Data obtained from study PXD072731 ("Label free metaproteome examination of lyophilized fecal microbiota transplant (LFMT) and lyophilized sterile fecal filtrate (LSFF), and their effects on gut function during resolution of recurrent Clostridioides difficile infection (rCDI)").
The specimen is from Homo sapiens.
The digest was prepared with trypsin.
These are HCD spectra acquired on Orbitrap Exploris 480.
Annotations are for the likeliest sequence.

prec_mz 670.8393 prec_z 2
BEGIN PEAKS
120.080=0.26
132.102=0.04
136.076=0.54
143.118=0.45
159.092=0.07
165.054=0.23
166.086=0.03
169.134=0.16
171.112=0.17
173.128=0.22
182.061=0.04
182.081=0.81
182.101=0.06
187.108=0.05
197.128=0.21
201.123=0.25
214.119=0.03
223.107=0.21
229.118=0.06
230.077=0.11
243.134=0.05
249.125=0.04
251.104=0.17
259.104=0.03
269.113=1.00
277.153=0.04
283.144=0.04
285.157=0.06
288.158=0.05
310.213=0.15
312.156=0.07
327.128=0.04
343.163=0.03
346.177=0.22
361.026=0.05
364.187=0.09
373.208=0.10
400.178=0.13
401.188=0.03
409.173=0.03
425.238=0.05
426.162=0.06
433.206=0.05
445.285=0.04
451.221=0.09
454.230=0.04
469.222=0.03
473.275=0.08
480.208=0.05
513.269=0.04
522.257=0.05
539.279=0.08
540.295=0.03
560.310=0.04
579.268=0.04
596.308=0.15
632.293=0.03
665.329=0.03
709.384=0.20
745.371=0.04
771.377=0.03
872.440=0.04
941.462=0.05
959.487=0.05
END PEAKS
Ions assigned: 182.081 (y_1) | 269.113 (y_2) | 469.222 (y_4) | 632.293 (y_5) | 745.371 (y_6) | 171.112 (b_2) | 285.157 (b_3) | 400.178 (b_4) | 596.308 (b_6) | 709.384 (b_7) | 872.440 (b_8) | 959.487 (b_9) | 251.104 (y_2-H2O) | 364.187 (y_3-H2O) | 451.221 (y_4-H2O) | 480.208 (b_5-NH3) | 579.268 (b_6-NH3) | 941.462 (b_9-H2O) | 143.118 (a_2) | 169.134 (internal PV-CO) | 173.128 (internal SI-CO) | 197.128 (internal PV) | 201.123 (internal SI) | 230.077 (internal ND) | 277.153 (internal IY) | 310.213 (internal PVI) | 312.156 (internal DPV) | 327.128 (internal NDP) | 343.163 (internal IND) | 425.238 (internal DPVI) | 473.275 (internal PVIY) | 560.310 (internal PVIYS) | 136.076 (imm. Y)
Possible sequences:
#1 GINDPVIYSISY - 0.99
PTMs: none; Formula: C62H93N13O20; Theoretical neutral mass: 1339.6660 Da; Mass error: -1.4 ppm; Share of listed intensity explained: 72%; Bond coverage: 9 of 11; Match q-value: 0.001; Protein match: Cadherin-related family member 2 (CDHR2, Q9BYE9); Residues: 271-282; Peptide ends: one end was not made by the enzyme; Order not shown by the fragments: G1-I2, P5-V6